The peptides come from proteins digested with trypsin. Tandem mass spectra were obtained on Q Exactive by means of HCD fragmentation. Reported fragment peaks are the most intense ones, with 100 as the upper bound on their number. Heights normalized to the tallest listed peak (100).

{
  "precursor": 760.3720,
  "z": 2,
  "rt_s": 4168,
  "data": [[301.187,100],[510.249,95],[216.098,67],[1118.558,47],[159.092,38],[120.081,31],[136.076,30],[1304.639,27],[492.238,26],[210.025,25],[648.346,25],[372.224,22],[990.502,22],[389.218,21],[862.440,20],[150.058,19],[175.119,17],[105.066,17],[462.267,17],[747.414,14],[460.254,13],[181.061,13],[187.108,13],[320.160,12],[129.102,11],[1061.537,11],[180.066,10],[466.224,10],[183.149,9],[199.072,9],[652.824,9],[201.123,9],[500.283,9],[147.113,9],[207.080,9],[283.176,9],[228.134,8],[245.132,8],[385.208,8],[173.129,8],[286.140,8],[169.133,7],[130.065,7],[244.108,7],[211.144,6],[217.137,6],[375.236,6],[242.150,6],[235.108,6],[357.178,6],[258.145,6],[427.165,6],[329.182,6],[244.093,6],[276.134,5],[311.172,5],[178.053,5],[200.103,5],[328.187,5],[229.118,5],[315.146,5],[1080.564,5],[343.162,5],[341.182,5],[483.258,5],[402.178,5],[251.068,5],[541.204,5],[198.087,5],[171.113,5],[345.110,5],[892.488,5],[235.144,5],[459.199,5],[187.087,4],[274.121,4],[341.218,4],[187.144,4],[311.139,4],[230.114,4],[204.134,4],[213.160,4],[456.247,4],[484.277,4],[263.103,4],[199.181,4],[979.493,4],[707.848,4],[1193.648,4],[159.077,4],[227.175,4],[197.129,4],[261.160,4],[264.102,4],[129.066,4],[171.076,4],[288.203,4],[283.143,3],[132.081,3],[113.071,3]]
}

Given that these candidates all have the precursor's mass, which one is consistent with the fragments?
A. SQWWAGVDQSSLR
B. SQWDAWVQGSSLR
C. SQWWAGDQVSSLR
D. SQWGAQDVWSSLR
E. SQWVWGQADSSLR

D - SQWGAQDVWSSLR.

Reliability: 99%
Peak annotations: 159.09 is imm(W) | 175.12 is y1 | 198.09 is b2-H2O | 199.07 is b2-NH3 | 216.10 is b2 | 288.20 is y2 | 315.15 is WGA internal | 343.16 is QDV internal | 375.24 is y3 | 402.18 is b3 | 459.20 is b4 | 462.27 is y4 | 648.35 is y5 | 652.82 is y11++ | 707.85 is y12-H2O++ | 747.41 is y6 | 862.44 is y7 | 990.50 is y8 | 1061.54 is y9 | 1118.56 is y10 | 1304.64 is y11